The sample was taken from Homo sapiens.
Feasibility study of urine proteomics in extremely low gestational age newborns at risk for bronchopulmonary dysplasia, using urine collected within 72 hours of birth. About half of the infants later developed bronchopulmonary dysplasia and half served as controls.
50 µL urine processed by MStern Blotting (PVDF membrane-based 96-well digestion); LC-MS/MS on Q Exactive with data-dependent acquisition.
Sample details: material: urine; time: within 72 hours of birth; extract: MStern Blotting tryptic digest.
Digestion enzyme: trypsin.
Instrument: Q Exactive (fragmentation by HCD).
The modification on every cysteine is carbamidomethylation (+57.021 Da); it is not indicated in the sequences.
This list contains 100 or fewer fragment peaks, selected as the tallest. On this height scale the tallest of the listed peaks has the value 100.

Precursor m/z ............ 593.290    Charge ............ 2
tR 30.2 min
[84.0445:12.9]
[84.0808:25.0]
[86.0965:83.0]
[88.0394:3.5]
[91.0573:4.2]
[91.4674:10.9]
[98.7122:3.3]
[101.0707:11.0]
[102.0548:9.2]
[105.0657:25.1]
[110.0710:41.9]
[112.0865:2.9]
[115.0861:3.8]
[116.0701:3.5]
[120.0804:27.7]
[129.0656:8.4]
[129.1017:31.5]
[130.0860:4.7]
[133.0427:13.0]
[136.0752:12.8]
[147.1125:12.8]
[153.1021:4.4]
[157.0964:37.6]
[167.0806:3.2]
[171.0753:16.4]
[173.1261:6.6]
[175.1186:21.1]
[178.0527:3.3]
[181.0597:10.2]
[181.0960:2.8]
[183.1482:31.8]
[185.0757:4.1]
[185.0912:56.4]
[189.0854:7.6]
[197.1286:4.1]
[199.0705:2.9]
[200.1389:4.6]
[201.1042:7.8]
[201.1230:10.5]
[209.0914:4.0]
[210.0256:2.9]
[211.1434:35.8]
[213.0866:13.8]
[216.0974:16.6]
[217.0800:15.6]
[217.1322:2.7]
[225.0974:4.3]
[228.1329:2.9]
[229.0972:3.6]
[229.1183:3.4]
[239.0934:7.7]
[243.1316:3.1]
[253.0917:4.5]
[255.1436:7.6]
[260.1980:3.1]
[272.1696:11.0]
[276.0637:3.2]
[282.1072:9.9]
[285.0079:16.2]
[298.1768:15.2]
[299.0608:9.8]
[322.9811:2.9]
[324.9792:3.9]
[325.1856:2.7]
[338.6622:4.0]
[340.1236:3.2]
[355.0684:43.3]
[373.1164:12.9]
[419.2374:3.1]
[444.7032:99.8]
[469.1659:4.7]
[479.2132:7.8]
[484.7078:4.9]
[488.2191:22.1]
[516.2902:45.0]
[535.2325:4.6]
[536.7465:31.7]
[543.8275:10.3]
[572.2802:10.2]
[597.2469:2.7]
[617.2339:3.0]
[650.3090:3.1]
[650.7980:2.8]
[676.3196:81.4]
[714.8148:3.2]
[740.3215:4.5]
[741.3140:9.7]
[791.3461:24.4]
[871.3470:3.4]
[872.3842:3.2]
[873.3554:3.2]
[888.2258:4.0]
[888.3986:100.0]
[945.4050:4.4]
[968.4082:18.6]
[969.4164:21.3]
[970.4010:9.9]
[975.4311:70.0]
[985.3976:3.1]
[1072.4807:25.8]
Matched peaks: L/I immonium at 86.0965; D immonium at 88.0394; R-NH3 immonium at 112.0865; F immonium at 120.0804; C(cam) immonium at 133.0427; internal PS-CO at 157.0964; internal PS-H2O at 167.0806; y1 at 175.1186; a2 at 183.1482; internal PS at 185.0912; b2 at 211.1434; internal PD at 213.0866; y2-NH3 at 255.1436; y2 at 272.1696; internal DC at 276.0637; b3 at 298.1768; y5^2 at 338.6622; internal PDC at 373.1164; y3 at 419.2374; y7^2 at 444.7032; y8-H2O^2 at 479.2132; y8^2 at 488.2191; y4 at 516.2902; y9^2 at 536.7465; internal PDCPF at 617.2339; y5 at 676.3196; y6 at 791.3461; y7 at 888.3986; y8 at 975.4311; y9 at 1072.4807
Peptide call: LPSPDCPFPR, probability 0.99
Monoisotopic mass: 1184.5648 Da
Cleavages seen: 9 of 9
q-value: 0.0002
Species: Homo sapiens
Observed mass: 1184.565 Da